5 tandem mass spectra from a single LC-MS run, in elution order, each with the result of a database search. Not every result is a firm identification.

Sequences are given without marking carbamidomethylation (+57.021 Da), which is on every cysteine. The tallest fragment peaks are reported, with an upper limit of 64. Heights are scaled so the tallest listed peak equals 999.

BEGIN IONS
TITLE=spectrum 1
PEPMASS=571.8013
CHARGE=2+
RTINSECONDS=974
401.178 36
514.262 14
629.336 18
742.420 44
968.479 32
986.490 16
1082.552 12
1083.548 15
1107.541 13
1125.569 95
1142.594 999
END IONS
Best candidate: REDLPKNDR (fairly confident, 90%)
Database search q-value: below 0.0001
Annotation: 629.336 -> y5+, 742.420 -> y6+, 986.490 -> y8+, 401.178 -> b3+, 514.262 -> b4+, 968.479 -> b8+, 1142.594 -> p+

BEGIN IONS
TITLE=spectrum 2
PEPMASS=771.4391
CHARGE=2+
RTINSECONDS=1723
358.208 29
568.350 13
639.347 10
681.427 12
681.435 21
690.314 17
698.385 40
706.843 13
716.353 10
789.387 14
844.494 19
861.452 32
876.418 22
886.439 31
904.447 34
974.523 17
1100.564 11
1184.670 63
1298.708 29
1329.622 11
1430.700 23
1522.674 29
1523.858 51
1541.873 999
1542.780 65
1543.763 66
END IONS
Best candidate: KTGAPIIYGPTAQPK (fairly confident, 90%)
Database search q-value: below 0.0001
Annotation: 698.385 -> y7+, 861.452 -> y8+, 974.523 -> y9+, 1184.670 -> y11+, 358.208 -> b4+, 568.350 -> b6+, 681.427 -> b7+, 844.494 -> b8+, 1298.708 -> b13+, 1541.873 -> p+

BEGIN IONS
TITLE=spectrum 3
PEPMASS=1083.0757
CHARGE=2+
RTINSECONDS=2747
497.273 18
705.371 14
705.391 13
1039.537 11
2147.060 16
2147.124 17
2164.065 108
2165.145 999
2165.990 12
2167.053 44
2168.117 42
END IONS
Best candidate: RFVIYPNPVNNELYIEGK (tentative, 60%)
Annotation: 705.391 -> y6-NH3+, 2165.145 -> p+

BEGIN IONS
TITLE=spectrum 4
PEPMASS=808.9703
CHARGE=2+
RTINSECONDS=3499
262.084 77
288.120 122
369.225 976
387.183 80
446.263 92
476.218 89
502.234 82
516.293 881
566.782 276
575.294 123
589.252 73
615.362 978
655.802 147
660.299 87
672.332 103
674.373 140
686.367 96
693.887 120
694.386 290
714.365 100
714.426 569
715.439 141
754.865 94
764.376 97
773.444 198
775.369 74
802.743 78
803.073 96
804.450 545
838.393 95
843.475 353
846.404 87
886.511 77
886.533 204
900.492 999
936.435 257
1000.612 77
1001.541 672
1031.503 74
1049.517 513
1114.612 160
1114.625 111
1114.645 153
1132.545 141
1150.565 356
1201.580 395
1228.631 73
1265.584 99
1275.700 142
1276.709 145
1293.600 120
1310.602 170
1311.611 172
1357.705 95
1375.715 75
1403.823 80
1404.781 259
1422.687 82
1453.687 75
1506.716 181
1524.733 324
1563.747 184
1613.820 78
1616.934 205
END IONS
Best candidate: LVQGGYIIVVEEIGK (fairly confident, 90%)
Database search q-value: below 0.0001
Annotation: 446.263 -> y4+, 575.294 -> y5+, 674.373 -> y6+, 773.444 -> y7+, 886.533 -> y8+, 1276.709 -> y12+, 1404.781 -> y13+, 693.887 -> y13-H2O++, 694.386 -> y13-NH3++, 1616.934 -> p+

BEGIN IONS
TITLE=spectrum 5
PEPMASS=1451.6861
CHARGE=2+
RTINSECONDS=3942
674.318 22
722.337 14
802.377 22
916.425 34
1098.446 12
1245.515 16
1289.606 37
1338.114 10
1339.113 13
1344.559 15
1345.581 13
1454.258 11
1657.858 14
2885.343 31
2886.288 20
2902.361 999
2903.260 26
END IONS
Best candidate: VQM[Oxidation]DAIQNPLYGLVVFCTDCFGPNK (fairly confident, 90%)
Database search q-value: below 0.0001
Annotation: 722.337 -> y6+, 1098.446 -> y9+, 1245.515 -> y10+, 1344.559 -> y11+, 1338.114 -> y23++, 674.318 -> b6+, 802.377 -> b7+, 916.425 -> b8+, 1289.606 -> b11+, 1657.858 -> b15+, 2902.361 -> p+

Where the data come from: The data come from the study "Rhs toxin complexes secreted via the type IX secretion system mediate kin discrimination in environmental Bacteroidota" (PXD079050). The sample was taken from Chryseobacterium nematophagum. Experimental condition: material: culture supernatant (secreted proteins); genotype: wild type; time: overnight culture; extract: TCA precipitation. Protein digestion was performed with trypsin. Mass spectrometer used: timsTOF HT.